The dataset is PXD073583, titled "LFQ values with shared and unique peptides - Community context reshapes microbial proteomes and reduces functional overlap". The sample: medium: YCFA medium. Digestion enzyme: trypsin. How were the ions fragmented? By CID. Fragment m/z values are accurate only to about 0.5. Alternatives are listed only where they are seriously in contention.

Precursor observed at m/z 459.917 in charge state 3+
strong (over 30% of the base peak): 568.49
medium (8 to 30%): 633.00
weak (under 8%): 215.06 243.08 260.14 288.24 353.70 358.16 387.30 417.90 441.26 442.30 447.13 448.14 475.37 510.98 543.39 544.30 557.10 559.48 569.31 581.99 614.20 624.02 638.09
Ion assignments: 387.30 y3, 543.39 y5, 510.98 y9++, 568.49 y10++, 633.00 y11++, 243.08 b2, 624.02 y11-H2O++
Top candidate: LEDADKYGVVLR
Conf.: 99%
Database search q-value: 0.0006 | Source protein: Cobalamin synthesis protein cobW C-terminal domain-containing protein (SAMN02745229_00430, A0A1M5SXG7) | Protein positions: 384-395 | Precursor neutral mass: 1376.729 Da | Order not fixed by the main ion series: A4-Y7, G8-V9, V10-R12